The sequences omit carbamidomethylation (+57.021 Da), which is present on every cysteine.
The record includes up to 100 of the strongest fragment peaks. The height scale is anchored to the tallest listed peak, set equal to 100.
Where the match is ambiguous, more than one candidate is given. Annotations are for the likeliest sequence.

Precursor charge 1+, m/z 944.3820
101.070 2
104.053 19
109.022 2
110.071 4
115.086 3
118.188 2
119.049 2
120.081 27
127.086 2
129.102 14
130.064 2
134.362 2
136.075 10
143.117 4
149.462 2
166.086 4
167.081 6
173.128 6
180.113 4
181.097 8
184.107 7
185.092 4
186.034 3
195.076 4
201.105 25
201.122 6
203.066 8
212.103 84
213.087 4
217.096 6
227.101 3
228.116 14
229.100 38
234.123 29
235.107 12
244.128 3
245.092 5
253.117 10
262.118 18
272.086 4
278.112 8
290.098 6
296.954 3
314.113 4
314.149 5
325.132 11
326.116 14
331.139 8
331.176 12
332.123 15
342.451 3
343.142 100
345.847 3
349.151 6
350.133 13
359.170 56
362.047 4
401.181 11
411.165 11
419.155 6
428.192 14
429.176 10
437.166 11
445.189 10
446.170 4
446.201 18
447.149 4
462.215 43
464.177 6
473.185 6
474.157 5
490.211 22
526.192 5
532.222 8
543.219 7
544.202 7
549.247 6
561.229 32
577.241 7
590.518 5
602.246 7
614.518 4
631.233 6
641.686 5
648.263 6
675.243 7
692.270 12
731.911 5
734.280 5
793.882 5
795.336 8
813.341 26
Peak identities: 104.053 = imm M; 120.081 = imm F; 166.086 = y1; 201.105 = a2; 229.100 = b2; 235.107 = y2-18; 253.117 = y2; 272.086 = int(SDS-18); 290.098 = int(SDS); 331.139 = int(NFS-18); 343.142 = b3; 349.151 = int(NFS); 350.133 = y3-18; 359.170 = int(PNF); 437.166 = y4-18; 446.201 = int(PNFS); 462.215 = a4; 464.177 = int(NFSD); 473.185 = b4-17; 490.211 = b4; 549.247 = a5; 561.229 = int(PNFSD); 577.241 = b5; 602.246 = y5; 648.263 = int(PNFSDS); 675.243 = b6-17; 692.270 = b6; 795.336 = y7-18; 813.341 = y7
Interpretation: MPNFSDSF (confidence 0.99)
Chemical formula: C42H57N9O14S
Intensity explained: 52%
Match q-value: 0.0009
From protein: Nuclear factor NF-kappa-B p105 subunit (NFKB1, P19838)
Position in protein: 367-374
Precursor neutral mass: 943.375 Da
Residues whose order the peaks leave open: none

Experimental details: Recorded for this sample: organism: Homo sapiens infected with Mycobacterium bovis BCG; strain: THP-1; material: macrophage-like cells (PMA-differentiated); treatment: infection with BCG-GFP; extract: HLA class I-bound peptides (W6/32 immunoprecipitation); fraction: pooled odd HPLC fractions. Enzyme: none (no digestion step). Source instrument: Orbitrap Fusion Lumos.